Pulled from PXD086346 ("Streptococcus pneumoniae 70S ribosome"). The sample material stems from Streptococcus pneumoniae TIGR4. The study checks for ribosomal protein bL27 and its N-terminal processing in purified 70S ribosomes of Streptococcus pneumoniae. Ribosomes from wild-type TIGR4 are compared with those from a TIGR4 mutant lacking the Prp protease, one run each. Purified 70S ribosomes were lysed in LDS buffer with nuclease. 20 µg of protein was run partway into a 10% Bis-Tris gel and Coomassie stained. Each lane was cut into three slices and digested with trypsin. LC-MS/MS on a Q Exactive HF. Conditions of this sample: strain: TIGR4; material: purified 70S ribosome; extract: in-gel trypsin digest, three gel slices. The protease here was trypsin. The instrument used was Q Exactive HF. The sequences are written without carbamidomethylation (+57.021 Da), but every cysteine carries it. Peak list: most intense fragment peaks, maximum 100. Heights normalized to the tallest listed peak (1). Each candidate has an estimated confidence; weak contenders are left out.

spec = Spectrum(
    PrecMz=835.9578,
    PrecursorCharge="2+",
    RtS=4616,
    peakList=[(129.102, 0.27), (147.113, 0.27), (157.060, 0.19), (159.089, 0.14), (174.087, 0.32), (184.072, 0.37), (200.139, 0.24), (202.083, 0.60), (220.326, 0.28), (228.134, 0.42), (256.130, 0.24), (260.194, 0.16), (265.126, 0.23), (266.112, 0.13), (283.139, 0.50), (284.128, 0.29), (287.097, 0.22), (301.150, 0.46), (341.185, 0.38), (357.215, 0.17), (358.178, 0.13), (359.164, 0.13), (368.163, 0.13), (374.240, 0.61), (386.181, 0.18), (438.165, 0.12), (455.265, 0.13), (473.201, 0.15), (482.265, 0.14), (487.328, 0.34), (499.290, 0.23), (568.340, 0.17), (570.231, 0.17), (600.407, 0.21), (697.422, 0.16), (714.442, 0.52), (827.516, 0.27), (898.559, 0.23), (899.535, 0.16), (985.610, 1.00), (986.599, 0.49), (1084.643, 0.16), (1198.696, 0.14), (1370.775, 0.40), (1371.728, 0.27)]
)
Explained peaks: 147.11 -> y1 | 260.19 -> y2 | 374.24 -> y3 | 487.33 -> y4 | 600.41 -> y5 | 714.44 -> y6 | 898.56 -> y8 | 985.61 -> y9 | 1198.70 -> y11 | 1370.78 -> y13 | 202.08 -> b2 | 301.15 -> b3 | 358.18 -> b4 | 473.20 -> b5 | 129.10 -> y1-H2O | 357.22 -> y3-NH3 | 697.42 -> y6-NH3 | 184.07 -> b2-H2O | 283.14 -> b3-H2O | 284.13 -> b3-NH3 | 174.09 -> a2 | 200.14 -> internal IN-CO | 228.13 -> internal IN | 287.10 -> internal GDN | 455.27 -> internal NLLN
Call: NSVGDNVSAINLLNIK
Probability: 99%
Calculated monoisotopic mass: 1669.8999 Da
Precursor mass error: +0.7 ppm
Explained intensity: 66%
Bond coverage: 12 of 15
Protein match: Aldehyde-alcohol dehydrogenase (adhE, A0A0H2URT2)
Position in protein: 443-458
Taxon: Streptococcus pneumoniae
Measured neutral mass: 1669.901 Da
Order not shown by the fragments: N1-S2, N6-V7, A9-I10